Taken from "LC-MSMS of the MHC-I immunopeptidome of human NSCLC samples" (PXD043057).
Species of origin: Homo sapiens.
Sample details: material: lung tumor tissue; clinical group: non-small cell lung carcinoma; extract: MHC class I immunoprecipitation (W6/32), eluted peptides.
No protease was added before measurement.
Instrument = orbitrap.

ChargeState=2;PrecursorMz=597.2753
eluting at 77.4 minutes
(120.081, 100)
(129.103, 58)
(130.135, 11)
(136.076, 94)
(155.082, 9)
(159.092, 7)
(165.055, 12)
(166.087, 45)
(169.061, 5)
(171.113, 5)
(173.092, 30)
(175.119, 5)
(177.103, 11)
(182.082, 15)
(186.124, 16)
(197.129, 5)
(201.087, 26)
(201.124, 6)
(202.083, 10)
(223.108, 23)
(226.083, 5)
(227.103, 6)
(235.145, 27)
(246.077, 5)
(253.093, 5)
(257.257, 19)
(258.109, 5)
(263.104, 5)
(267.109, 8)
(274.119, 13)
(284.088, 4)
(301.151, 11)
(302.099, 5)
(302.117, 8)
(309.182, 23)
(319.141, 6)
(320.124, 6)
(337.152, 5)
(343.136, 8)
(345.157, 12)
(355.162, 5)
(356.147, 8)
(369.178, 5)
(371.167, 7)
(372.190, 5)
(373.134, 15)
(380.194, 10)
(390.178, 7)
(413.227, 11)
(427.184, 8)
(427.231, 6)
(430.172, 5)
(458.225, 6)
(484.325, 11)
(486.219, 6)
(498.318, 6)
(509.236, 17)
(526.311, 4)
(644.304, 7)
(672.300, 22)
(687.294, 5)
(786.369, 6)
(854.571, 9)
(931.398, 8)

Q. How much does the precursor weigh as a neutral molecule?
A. 1192.536 Da, obtained as 2 × (m/z − 1.00728).

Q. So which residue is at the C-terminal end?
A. Phenylalanine, written F.

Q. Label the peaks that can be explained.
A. 166.087: y1 +F, 223.108: y2 +G, 337.152: y3 +N, 201.087: b2 +AE, 258.109: b3 +G, 373.134: b4 +D, 486.219: b5 +I, 687.294: b7 +SN, 786.369: b8 +V, 319.141: y3-H2O, 320.124: y3-NH3, 390.178: y4-H2O, 173.092: a2, 458.225: a5, 284.088: int(EGD-H2O), 301.151: int(SNV), 302.099: int(EGD), 372.190: int(SNVA), 120.081: imm(F)

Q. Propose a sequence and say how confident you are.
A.
* AEGDISNVANGF (99%)